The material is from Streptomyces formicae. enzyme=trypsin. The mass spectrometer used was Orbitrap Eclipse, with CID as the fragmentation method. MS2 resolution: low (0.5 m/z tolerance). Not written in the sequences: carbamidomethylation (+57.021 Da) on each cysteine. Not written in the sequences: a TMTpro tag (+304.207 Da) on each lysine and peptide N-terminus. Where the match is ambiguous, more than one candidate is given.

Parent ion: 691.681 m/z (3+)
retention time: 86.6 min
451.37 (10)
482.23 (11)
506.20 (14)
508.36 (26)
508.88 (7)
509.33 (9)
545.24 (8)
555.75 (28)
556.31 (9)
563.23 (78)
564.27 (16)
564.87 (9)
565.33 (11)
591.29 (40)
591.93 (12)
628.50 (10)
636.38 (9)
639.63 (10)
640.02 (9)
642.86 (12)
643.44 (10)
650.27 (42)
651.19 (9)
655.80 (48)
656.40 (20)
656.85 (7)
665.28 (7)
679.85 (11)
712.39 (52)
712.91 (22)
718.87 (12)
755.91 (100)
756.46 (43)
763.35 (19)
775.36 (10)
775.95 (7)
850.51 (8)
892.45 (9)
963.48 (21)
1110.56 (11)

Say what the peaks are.
482.23 y9^2+; 506.20 y4; 545.24 y5-18; 555.75 y10^2+; 563.23 y5; 564.27 y5 13C; 591.29 b8^2+; 650.27 y6; 651.19 y6 13C; 655.80 b9^2+; 712.39 b10^2+; 755.91 b11^2+; 763.35 y7; 775.36 b12-18^2+; 850.51 b5; 892.45 y8; 963.48 b6 or y9; 1110.56 b7 or y10

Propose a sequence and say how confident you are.
VTDTELFAELSGDESR (confidence 0.99)

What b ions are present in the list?
b5, b8, b9, b10 and b11.

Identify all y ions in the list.
y4, y5, y6, y7, y8, y9 and y10.

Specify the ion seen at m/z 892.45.
The peak at m/z 892.45 comes from y8, that is, the last 8 residues (ELSGDESR), charge 1+.

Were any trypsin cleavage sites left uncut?
None present.